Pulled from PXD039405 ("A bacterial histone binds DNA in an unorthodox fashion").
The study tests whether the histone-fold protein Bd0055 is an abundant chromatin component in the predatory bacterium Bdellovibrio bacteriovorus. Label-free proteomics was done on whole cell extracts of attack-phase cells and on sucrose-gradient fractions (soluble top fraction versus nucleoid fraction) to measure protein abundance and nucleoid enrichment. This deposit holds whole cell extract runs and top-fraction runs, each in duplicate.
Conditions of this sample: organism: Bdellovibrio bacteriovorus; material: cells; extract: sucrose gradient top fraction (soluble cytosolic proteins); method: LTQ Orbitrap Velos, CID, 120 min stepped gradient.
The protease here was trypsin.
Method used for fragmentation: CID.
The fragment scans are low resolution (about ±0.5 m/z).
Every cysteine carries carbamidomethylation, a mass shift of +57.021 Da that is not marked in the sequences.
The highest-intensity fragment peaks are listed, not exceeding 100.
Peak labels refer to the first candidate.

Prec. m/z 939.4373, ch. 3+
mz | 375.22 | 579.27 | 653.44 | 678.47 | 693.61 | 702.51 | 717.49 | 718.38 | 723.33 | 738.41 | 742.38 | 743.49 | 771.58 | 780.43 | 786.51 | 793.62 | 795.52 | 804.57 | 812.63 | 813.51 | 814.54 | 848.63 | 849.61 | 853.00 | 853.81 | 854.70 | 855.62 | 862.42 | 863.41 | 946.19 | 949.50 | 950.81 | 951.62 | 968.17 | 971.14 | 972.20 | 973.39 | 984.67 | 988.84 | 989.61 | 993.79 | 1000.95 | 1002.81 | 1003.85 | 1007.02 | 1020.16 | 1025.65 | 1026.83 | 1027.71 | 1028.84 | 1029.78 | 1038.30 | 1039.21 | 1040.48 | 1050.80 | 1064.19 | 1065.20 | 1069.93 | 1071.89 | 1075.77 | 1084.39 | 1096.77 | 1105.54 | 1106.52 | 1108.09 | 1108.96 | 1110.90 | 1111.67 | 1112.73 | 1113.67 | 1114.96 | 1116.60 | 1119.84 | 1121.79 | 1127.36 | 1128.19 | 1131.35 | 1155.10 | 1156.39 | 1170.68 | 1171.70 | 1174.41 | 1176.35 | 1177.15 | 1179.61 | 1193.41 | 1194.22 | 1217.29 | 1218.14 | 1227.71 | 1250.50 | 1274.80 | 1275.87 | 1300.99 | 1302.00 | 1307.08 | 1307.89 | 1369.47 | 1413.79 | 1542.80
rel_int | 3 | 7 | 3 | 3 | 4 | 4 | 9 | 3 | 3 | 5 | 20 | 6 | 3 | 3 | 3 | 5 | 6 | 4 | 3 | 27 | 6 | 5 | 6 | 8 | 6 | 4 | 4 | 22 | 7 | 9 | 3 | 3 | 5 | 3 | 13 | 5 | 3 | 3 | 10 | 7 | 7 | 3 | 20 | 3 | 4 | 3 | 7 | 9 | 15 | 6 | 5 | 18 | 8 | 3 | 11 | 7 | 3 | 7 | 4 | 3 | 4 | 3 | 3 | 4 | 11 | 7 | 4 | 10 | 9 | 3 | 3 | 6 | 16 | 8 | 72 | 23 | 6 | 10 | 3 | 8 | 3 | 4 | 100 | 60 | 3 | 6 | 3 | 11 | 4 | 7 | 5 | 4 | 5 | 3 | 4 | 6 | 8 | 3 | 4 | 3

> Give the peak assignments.
y5	579.27
y6 +Y	742.38
y7 +A	813.51
y9 +VI	1025.65
y11 +DS	1227.71
y13 +GE	1413.79
y14 +E	1542.80
y19++	1050.80
b7	717.49
b11	1111.67
b12 +Y	1274.80
b18++	946.19
b19++ +I	1002.81
b20++ +A	1038.30
b21++ +Y	1119.84
b7 isotope	718.38
y6 isotope	743.49

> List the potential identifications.
VM[Oxidation]RGEGAPSPIYEGEDSVIAYM[Oxidation]LDGK
P(correct): 0.98
Next best: none

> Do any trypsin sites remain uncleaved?
Cleavage was missed after R3, for a total of 1.

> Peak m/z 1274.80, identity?
The ion observed at m/z 1274.80 is b12. It represents the first 12 residues (VMRGEGAPSPIY), charge 1+.

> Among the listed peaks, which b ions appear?
b7, b11, b12, b18, b19, b20 and b21.

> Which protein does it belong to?
2-methylcitrate dehydratase (B9G79_06770, A0A1Z3N741, Bdellovibrio bacteriovorus), residues 235 to 260; the same sequence is also encoded elsewhere (other genes: 3).